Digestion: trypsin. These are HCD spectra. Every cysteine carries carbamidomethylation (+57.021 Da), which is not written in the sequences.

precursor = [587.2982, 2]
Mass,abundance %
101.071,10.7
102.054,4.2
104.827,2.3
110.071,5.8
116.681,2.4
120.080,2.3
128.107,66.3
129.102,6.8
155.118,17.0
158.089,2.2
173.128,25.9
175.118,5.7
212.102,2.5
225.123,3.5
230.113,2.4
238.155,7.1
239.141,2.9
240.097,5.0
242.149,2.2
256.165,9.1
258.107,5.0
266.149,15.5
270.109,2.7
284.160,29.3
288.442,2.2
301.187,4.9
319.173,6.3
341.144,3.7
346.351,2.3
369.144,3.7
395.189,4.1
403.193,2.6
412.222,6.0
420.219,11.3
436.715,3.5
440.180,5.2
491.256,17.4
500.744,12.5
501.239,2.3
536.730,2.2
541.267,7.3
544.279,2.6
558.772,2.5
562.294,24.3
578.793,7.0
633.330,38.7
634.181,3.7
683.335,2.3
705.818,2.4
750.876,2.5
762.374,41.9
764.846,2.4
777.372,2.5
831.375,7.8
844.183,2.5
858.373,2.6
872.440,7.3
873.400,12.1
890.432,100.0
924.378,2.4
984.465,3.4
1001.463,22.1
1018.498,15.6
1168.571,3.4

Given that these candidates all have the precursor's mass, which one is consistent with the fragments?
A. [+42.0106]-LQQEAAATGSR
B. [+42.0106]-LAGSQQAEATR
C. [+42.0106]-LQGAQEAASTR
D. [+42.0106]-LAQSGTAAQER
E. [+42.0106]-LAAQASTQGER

It's A: [+42.0106]-LQQEAAATGSR.

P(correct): 99%
Ions assigned: y1 +R = 175.118 | y3 +GS = 319.173 | y4 +T = 420.219 | y5 +A = 491.256 | y6 +A = 562.294 | y7 +A = 633.330 | y8 +E = 762.374 | y9 +Q = 890.432 | y10 +Q = 1018.498 | b2 +[+42.0106]-LQ = 284.160 | b3 +Q = 412.222 | b6 +EAA = 683.335 | y4-NH3 = 403.193 | y6-H2O = 544.279 | y9-NH3 = 873.400 | y9-H2O²⁺ = 436.715 | y10-NH3 = 1001.463 | y10-H2O²⁺ = 500.744 | y10-NH3²⁺ = 501.239 | b2-H2O = 266.149 | b3-NH3 = 395.189 | a1 = 128.107 | a2 = 256.165 | int ATG-H2O = 212.102 | int ATG = 230.113 | int QE-H2O = 240.097 | int QE = 258.107 | immonium Q = 101.071 | immonium E = 102.054